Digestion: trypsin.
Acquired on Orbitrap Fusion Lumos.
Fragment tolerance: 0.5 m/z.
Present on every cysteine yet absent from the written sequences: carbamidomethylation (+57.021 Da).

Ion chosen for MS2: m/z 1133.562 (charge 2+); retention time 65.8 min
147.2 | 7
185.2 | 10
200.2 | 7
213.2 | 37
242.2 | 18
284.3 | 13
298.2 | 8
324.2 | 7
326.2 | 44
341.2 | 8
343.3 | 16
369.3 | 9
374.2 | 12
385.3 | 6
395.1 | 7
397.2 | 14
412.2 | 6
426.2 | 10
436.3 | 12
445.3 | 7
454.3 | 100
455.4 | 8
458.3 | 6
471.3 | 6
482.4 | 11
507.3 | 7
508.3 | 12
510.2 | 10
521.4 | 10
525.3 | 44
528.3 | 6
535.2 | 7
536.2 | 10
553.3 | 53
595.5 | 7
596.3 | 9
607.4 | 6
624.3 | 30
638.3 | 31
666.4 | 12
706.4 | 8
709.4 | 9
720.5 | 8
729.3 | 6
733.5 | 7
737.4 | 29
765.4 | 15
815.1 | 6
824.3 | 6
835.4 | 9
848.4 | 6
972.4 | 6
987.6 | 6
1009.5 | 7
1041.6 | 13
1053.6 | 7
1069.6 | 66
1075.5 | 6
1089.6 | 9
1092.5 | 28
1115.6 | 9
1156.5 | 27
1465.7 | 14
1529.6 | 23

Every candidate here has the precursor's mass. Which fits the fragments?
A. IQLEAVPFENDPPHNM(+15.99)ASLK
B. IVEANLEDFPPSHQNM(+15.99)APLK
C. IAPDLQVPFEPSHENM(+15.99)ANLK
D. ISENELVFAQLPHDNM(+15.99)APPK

Selected: C, IAPDLQVPFEPSHENM(+15.99)ANLK. Matched b and y ions: 2 for A, 3 for B, 16 for C and 3 for D.

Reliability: 0.95
Fragment annotation: 147.2 y(1), 185.2 b(2), 242.2 y(2)-H2O, 369.3 a(4), 374.2 y(3), 397.2 b(4), 445.3 y(4), 482.4 a(5), 510.2 b(5), 638.3 b(6), 706.4 y(6), 709.4 a(7), 720.5 b(7)-NH3, 737.4 b(7), 765.4 y(13)++, 815.1 y(14)++, 835.4 y(7), 972.4 y(8), 1041.6 y(18)++, 1092.5 b(10)-H2O, 1156.5 y(10), 1529.6 y(13)